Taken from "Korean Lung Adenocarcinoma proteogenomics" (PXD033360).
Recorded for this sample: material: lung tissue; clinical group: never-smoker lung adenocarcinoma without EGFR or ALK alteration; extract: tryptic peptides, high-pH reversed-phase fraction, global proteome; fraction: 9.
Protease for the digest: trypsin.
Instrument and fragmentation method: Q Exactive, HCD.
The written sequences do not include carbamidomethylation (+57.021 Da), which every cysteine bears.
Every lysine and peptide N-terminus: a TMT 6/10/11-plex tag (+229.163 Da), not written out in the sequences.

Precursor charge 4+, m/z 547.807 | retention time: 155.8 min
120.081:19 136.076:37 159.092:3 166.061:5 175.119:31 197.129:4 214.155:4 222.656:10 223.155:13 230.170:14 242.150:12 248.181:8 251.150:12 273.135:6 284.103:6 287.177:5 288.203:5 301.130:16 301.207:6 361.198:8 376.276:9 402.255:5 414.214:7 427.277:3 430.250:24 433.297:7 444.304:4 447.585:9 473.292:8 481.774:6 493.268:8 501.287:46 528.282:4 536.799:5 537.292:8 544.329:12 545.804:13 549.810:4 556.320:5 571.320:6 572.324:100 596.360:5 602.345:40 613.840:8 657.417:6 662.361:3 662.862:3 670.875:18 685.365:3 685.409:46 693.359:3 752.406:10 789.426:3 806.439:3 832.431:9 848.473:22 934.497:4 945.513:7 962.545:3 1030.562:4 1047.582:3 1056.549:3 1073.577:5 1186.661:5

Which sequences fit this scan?
AEAAIYHLQLFEELRR (almost certain, 99%)

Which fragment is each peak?
572.324	b4
501.287	b3
685.409	b5
602.345	y9++
136.076	imm. Y
175.119	y1
430.250	b2
848.473	b6
120.081	imm. F
670.875	y10++
301.130	int(YH)
230.170	tag ion
223.155	int(HL-CO)
545.804	y8++
251.150	int(HL)
242.150	int(LQ)
544.329	a4
222.656	y3++
752.406	y11++
447.585	y10+++
832.431	y6-NH3
473.292	a3
537.292	y8-NH3++
613.840	b9++
493.268	b7++
945.513	y7-NH3
414.214	int(IYH)
481.774	y7++
657.417	a5
301.207	b1
273.135	int(YH-CO)
1186.661	y9-NH3
556.320	y4-NH3
287.177	y4++
536.799	y8-H2O++
402.255	a2
1073.577	y8-NH3
214.155	int(LQ-CO)
444.304	y3
549.810	b8++
685.365	y5-NH3
662.862	y10-NH3++ isotope
427.277	y3-NH3
962.545	y7
662.361	y10-NH3++

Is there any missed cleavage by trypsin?
Cleavage was missed after R15, for a total of 1.

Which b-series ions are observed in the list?
b1, b2, b3, b4, b5, b6, b7, b8 and b9.

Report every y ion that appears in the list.
y1, y3, y4, y7, y8, y9, y10 and y11.